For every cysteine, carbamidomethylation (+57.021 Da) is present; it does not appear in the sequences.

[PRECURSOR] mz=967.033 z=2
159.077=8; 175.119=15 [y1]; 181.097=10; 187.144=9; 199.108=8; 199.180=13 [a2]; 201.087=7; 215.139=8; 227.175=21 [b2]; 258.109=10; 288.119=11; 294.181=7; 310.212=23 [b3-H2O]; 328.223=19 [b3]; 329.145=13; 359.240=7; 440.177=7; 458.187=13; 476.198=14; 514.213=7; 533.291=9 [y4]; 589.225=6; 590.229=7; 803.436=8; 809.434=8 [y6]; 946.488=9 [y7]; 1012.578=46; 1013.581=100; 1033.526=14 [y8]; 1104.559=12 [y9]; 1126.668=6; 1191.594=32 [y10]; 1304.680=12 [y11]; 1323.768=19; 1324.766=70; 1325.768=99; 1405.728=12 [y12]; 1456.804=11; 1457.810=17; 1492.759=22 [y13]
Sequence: ILTISTLSASHYILMNR (near certain, 99%)
PTMs: none
Calculated mass: 1932.0503 Da
Explained intensity: 29%
Backbone bonds with an ion: 12 of 16
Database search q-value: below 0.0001
Protein match: UDP-glucuronosyltransferase 3A1 (Ugt3a1, Q3UP75)
Position in protein: 25-41
Protein's organism: Mus musculus
Neutral mass: 1932.051 Da
Order not fixed by the main ion series: Y12-I13, L14-N16
Likely interfering peptide: TSSAEMPTIPLGSAVEAIR (2+, m/z 965.50): 359.24 -> y3, 476.20 -> b5, 1012.58 -> y10, 1323.77 -> y13

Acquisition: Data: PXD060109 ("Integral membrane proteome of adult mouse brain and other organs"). Species: Mus musculus. Protease used: trypsin.